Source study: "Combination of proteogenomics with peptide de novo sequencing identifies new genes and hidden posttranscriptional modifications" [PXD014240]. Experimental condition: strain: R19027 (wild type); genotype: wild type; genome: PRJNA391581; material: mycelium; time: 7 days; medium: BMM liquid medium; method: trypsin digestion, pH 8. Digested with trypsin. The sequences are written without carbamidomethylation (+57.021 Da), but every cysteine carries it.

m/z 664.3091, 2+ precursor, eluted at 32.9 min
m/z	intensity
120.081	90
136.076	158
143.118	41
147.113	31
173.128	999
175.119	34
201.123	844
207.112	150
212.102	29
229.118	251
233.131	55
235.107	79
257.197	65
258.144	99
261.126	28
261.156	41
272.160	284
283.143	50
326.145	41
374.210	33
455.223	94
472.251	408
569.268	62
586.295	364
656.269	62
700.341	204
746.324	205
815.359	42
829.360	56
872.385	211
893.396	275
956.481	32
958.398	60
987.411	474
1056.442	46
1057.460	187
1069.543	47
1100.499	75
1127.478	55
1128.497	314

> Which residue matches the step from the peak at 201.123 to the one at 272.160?
The match is alanine (A): gap 71.037, residue mass 71.037.

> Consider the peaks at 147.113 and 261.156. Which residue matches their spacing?
The residue matching the gap of 114.043 is asparagine (N), residue mass 114.043.

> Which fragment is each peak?
120.081 is F immonium | 136.076 is Y immonium | 147.113 is y1 | 173.128 is a2 | 201.123 is b2 | 207.112 is internal AY-CO | 212.102 is internal NP | 235.107 is internal AY | 261.156 is y2 | 272.160 is b3 | 326.145 is internal NPN | 455.223 is y4-NH3 | 472.251 is y4 | 569.268 is y5-NH3 | 586.295 is y5 | 746.324 is y6 | 893.396 is y7

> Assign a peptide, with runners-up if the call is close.
SIAYFCNPNNK
Reliability: 99%
Other contenders: none

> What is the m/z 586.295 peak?
For m/z 586.295, the assignment is y5: the last 5 residues (NPNNK), charge 1+.

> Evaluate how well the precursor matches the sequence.
The calculated m/z comes out at 664.3086, for an error of +0.7 ppm.

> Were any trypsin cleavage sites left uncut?
No site was missed.

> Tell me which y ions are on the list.
y1, y2, y4, y5, y6 and y7.